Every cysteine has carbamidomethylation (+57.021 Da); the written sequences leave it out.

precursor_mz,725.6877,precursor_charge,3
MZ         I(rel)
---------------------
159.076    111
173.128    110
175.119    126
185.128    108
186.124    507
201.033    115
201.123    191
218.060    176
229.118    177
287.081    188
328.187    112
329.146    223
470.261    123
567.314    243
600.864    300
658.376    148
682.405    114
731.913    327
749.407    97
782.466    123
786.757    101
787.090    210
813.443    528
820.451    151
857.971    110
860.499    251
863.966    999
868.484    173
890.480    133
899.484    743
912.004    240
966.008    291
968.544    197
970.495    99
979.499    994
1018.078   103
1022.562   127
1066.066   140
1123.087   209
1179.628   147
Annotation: y1 (175.119); y8 (860.499); y11++ (600.864); y12++ (658.376); y13++ (731.913); y14++ (813.443); y15++ (863.966); y16++ (899.484); y17++ (979.499); b2 (218.060); y16-H2O++ (890.480); y17-H2O++ (970.495); int AL (185.128)
Matches:
1. GCCATYFDALRPIFIAGSR: 0.99
Modifications: only the fixed ones; Elemental formula: C96H147N27O27S2; Theoretical neutral mass: 2174.0401 Da; Mass error: +0.5 ppm; Order not shown by the fragments: G1-C2, A9-R11, P12-S18

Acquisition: The sample was sourced from Drosophila melanogaster. Experimental condition: material: ovary; genotype: transgenic Zucchini-TurboID; treatment: bait: Zucchini-TurboID; extract: streptavidin-enriched biotinylated peptides. Digestion enzyme: trypsin. Fragmentation by HCD; spectra measured on Orbitrap Eclipse.